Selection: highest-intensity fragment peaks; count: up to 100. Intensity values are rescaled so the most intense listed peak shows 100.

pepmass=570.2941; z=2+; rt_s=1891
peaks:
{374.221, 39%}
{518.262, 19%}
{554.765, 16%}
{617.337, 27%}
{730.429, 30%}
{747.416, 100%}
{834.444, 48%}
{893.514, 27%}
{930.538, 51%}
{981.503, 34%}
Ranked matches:
  SAFSPTASMLK (prob. 0.90)
Modifications: none | Elemental formula: C50H82N12O16S | Error: +3.9 ppm | Explained intensity: 51% | Backbone bonds with an ion: 3 of 10 | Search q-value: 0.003 | Observed mass: 1138.574 Da
Fragment assignments: 747.416: y7, 834.444: y8, 981.503: y9, 518.262: y10-NH3²⁺

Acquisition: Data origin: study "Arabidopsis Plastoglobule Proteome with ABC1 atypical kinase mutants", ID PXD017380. Sample from Arabidopsis thaliana. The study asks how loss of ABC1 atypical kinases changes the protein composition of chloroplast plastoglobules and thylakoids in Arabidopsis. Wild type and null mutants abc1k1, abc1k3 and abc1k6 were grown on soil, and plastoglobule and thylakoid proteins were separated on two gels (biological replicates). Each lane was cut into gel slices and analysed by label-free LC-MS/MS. The digestion used trypsin. What were the spectra measured on? Q Exactive.